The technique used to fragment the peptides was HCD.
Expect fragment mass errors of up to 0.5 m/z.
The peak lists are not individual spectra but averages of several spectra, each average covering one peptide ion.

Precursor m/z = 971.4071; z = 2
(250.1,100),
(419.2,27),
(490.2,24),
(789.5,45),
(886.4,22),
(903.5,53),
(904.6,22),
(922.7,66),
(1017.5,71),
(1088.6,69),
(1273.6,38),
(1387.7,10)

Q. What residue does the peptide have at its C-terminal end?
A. Residue: arginine (R).

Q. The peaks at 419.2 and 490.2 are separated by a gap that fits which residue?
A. Observed difference: 71.0. Matching residue: alanine (A). Residue mass: 71.0.

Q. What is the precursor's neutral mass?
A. 1940.800 Da = 2 × (m/z − 1.00728).

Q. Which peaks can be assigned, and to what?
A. 419.2 y3 +DER, 490.2 y4 +A, 789.5 y7 +GQN, 903.5 y8 +N, 1017.5 y9 +N, 1088.6 y10 +A, 1273.6 y12 +GQ, 1387.7 y13 +N, 886.4 y8-NH3, 250.1 a2, 904.6 y8 iso1

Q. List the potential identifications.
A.
1) NYYNNGQANNGQNADER | high

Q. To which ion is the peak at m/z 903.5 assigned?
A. The signal at m/z 903.5 corresponds to y8, namely the last 8 residues (NGQNADER), charge 1+.